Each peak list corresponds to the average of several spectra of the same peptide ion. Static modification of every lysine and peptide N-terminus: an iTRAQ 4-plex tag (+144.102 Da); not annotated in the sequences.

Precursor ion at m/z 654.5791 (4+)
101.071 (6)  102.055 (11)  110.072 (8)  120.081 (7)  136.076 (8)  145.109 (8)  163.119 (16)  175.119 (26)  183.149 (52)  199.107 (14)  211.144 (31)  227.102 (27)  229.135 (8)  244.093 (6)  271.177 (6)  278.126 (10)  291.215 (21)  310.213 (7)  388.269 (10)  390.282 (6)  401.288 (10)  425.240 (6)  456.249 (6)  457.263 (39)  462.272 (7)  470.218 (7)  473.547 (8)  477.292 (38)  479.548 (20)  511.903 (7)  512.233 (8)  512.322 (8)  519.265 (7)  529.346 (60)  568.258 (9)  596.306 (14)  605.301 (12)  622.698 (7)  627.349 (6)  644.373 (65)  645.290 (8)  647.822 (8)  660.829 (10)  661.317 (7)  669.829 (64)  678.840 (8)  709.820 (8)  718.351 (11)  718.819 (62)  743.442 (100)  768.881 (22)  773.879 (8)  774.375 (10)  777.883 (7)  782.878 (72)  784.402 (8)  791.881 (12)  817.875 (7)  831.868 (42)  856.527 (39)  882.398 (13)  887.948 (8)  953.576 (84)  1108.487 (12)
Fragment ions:
  101.071 immonium Q
  102.055 immonium E
  145.109 cleaved tag
  175.119 y1
  183.149 PL-CO internal
  199.107 EP-CO internal
  211.144 PL internal
  227.102 EP internal
  229.135 b3-H3PO4²⁺
  244.093 DQ internal
  271.177 y2-NH3
  278.126 b3²⁺
  310.213 PLV internal
  401.288 y3
  425.240 PLVD internal
  456.249 LVDQ internal
  457.263 b3-H3PO4
  477.292 y8²⁺
  479.548 b11³⁺
  511.903 b12³⁺
  512.233 b12³⁺ M+1
  512.322 y4-NH3
  519.265 b8-H3PO4²⁺
  529.346 y4
  568.258 b8²⁺
  627.349 y5-NH3
  644.373 y5
  645.290 b10-H2O²⁺
  669.829 b11-H3PO4²⁺
  709.820 b11-H2O²⁺
  718.351 b12-H3PO4²⁺
  718.819 b11²⁺
  743.442 y6
  782.878 b13-H3PO4²⁺
  831.868 b13²⁺
  856.527 y7
  887.948 b15-H3PO4²⁺
  953.576 y8
First choice: SRS[Phospho]PPDRDATEPEPLVDQLIR (confidence 70%); alternatively S[Phospho]RSPPDRDATEPEPLVDQLIR (confidence 25%)
The fragments leave the site open.
Source protein: F-box/WD repeat-containing protein 8 (Fbxw8, Q8BIA4)
Species: Mus musculus

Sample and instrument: The sample derives from Mus musculus. These are HCD spectra.